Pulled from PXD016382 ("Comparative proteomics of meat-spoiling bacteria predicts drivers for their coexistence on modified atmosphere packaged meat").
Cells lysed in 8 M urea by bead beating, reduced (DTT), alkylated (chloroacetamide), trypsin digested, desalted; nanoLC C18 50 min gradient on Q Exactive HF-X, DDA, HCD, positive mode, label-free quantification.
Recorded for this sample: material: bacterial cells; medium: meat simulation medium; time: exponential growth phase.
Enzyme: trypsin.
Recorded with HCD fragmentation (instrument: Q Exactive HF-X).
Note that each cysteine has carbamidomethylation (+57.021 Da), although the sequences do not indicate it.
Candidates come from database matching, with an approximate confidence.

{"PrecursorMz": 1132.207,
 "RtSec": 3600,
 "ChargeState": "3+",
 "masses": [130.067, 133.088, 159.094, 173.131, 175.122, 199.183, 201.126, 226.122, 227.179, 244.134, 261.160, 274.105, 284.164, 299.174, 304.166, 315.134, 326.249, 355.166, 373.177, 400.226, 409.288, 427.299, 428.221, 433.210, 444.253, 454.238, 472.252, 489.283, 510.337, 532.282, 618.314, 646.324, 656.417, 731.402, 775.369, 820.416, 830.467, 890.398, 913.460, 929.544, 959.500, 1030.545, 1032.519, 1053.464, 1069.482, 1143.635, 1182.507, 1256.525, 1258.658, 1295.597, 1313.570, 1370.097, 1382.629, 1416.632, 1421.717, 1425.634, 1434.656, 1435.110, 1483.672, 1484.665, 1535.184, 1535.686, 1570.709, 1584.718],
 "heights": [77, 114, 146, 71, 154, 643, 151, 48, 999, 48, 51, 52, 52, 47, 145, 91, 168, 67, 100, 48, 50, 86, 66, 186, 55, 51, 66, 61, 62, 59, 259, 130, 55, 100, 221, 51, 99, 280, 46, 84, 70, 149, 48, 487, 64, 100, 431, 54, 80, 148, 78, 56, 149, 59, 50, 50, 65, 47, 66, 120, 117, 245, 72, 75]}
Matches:
1. LLVTTQLDMLEHEDWSTSLEYDENVEER, probability 99%
Mods: none | Elemental formula: C146H224N36O55S | Calculated monoisotopic mass: 3393.5558 Da | Bond coverage: 17 of 27 | Residues whose order the peaks leave open: T5-L7, D8-W15
Fragment annotation: {"imm. W": 159.094, "int(VT-CO)": 173.131, "y1": 175.122, "a2": 199.183, "int(VT)": 201.126, "b2": 227.179, "y2": 304.166, "b3": 326.249, "b4-H2O": 409.288, "b4": 427.299, "y3": 433.210, "int(TTQL)": 444.253, "b5-H2O": 510.337, "y4": 532.282, "y5": 646.324, "y6": 775.369, "y7": 890.398, "y8": 1053.464, "y9": 1182.507, "y10": 1295.597, "y21++": 1313.570, "y11": 1382.629, "y23-NH3++": 1425.634, "y12": 1483.672, "y24++": 1484.665, "y25++": 1535.184, "y25++ 13C": 1535.686, "y13": 1570.709, "y26++": 1584.718}